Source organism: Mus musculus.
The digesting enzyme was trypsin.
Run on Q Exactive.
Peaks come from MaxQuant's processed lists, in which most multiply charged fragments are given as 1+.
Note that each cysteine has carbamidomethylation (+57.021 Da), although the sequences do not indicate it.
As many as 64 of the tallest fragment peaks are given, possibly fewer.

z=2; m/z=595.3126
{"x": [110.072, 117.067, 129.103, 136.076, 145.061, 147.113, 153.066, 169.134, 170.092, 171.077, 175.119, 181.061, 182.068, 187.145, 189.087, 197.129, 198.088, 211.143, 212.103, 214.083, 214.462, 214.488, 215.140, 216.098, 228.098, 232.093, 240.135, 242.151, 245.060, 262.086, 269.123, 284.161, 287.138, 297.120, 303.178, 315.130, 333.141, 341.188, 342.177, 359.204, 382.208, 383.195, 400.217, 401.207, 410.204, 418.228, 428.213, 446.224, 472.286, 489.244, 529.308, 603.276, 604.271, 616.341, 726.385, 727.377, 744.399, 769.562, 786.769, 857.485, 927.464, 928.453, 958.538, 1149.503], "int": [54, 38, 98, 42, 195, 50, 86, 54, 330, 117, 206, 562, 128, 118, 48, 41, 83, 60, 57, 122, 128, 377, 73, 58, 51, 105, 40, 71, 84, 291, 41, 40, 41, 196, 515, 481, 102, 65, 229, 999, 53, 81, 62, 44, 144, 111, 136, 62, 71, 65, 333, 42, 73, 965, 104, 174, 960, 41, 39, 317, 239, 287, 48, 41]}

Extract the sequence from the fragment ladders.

The neutral mass of the precursor (m/z 595.3126, 2+) is 1188.611 Da.

y ions, from the C-terminus, starting at water plus a proton (19.018):
y1 175.119: +156.101 = R
y3 359.204: +184.085 = perhaps P + S (order unknown)
y4 472.286: +113.082 = L/I
y5 529.308: +57.022 = G
y6 616.341: +87.033 = S
y7 744.399: +128.058 = Q
y8 857.485: +113.086 = L/I
y9 958.538: +101.053 = T
MH+ exceeds the last y ion by 231.08, corresponding to perhaps A + C(+57.02) (order unknown)

b ions read from the N-terminal end; the starting point is a proton (1.007):
b2 145.061: +144.054 = perhaps G + S (order unknown)
b3 232.093: +87.032 = S
b4 333.141: +101.048 = T
b5 446.224: +113.083 = L/I

Partial sequence: [144.054]STLQSGL[184.085]R. L is written for L/I.

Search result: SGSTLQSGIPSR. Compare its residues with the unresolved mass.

144.054: SG, 144.053 by calculation
184.085: PS, 184.085 by calculation
Whole peptide: calculated 1188.610 Da, measured 1188.611.

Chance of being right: 99%
Peak labels:
* 175.119 = y1
* 359.204 = y3
* 472.286 = y4
* 529.308 = y5
* 616.341 = y6
* 744.399 = y7
* 857.485 = y8
* 958.538 = y9
* 145.061 = b2
* 232.093 = b3
* 333.141 = b4
* 446.224 = b5
* 342.177 = y3-NH3
* 726.385 = y7-H2O
* 727.377 = y7-NH3
* 214.083 = b3-H2O
* 315.130 = b4-H2O
* 428.213 = b5-H2O
* 117.067 = a2
* 418.228 = a5
* 171.077 = internal ST-H2O
* 187.145 = internal TL-CO
* 189.087 = internal ST
* 197.129 = internal TL-H2O
* 198.088 = internal QS-H2O
* 211.143 = internal IP
* 215.140 = internal TL
* 216.098 = internal QS
* 242.151 = internal LQ